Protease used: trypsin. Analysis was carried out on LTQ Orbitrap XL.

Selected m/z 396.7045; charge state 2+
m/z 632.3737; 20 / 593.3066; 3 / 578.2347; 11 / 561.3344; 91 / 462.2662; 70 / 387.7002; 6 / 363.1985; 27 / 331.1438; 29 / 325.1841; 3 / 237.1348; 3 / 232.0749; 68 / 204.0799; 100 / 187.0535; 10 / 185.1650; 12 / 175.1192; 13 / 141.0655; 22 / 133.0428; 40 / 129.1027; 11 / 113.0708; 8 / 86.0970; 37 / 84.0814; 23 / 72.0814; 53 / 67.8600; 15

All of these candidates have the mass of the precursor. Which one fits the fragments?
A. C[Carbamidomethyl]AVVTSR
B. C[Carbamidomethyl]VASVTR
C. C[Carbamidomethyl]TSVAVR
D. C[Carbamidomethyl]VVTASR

The answer is A. The b and y ion matches total 7 for A, 4 for B, 2 for C and 2 for D.

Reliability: 99%
Fragment matches: 72.0814 [Imm-V], 133.0428 [a(1)], 175.1192 [y(1)], 204.0799 [a(2)], 232.0749 [b(2)], 331.1438 [b(3)], 363.1985 [y(3)], 387.7002 [p-18^2], 462.2662 [y(4)], 561.3344 [y(5)], 632.3737 [y(6)]